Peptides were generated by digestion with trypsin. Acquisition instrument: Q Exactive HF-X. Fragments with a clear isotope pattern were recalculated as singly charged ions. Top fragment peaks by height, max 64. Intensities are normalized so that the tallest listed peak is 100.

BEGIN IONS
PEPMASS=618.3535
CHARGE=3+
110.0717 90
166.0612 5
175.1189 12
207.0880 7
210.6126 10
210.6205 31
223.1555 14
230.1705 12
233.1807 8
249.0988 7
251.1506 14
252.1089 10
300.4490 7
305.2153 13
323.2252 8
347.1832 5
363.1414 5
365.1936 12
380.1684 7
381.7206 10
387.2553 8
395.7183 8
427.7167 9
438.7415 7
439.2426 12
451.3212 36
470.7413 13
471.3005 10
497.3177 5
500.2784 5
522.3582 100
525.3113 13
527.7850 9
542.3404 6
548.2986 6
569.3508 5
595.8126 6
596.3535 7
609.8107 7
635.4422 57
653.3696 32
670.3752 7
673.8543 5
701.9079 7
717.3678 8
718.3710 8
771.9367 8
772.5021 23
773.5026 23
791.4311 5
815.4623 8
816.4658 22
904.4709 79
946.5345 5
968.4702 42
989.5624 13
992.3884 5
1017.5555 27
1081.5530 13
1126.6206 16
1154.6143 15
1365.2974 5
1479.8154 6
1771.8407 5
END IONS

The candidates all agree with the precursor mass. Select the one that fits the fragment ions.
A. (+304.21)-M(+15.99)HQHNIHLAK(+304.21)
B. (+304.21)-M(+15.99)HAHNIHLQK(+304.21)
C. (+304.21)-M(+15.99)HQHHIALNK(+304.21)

The answer is A, (+304.21)-M(+15.99)HQHNIHLAK(+304.21).

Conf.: near certain
Annotation: 451.3212 is y1 | 522.3582 is y2 | 635.4422 is y3 | 772.5021 is y4 | 717.3678 is b3 | 427.7167 is b4^2 | 968.4702 is b5 | 1081.5530 is b6 | 609.8107 is b7^2 | 525.3113 is b2-CH4SO | 653.3696 is b3-CH4SO | 904.4709 is b5-CH4SO | 1017.5555 is b6-CH4SO | 1154.6143 is b7-CH4SO | 365.1936 is internal HNI | 380.1684 is internal QHN | 110.0717 is H immonium | 305.2153 is intact tag